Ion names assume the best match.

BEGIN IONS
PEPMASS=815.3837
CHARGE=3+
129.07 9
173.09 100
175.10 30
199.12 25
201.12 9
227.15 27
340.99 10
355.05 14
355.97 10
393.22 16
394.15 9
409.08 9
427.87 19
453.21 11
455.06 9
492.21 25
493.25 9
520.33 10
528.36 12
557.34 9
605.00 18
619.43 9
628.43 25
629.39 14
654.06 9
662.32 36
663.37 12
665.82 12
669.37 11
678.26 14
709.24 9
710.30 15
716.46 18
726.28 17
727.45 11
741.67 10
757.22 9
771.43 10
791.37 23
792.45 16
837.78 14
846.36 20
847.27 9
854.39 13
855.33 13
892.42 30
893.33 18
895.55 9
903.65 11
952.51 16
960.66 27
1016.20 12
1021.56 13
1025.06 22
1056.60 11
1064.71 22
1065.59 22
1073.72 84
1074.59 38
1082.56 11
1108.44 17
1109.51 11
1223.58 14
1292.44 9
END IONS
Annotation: 175.10 (y1) | 393.22 (y3) | 492.21 (y4) | 662.32 (y6) | 791.37 (y7) | 892.42 (y8) | 1021.56 (y9) | 1108.44 (y10) | 1223.58 (y11) | 895.55 (y15^2+) | 201.12 (b2) | 846.36 (y15-H3PO4^2+) | 960.66 (y17-H3PO4^2+) | 1025.06 (y18-H3PO4^2+) | 173.09 (a2) | 1073.72 (y18^2+ or y19-H3PO4^2+) | 493.25 (y4 13C) | 893.33 (y8 13C) | 1109.51 (y10 13C)
Best candidate: SLPELDRDKS[Phospho]DSETEGLVFAR
Assignment confidence: good, 85%
Other possibilities: SLPELDRDKSDS[Phospho]ETEGLVFAR (speculative, 10%)
The doubt is over which residue is modified.
Theoretical neutral mass: 2443.1268 Da
Matched intensity: 45%
Taxon: Rattus norvegicus

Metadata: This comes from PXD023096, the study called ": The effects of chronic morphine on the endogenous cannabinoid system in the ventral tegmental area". Source organism: Rattus norvegicus. Conditions of this sample: strain: Sprague Dawley; material: ventral tegmental area tissue; extract: RIPA lysate, SDS-PAGE in-gel trypsin digest. Note that the instrument was Orbitrap Fusion Lumos. Fragment m/z values are accurate only to about 0.5.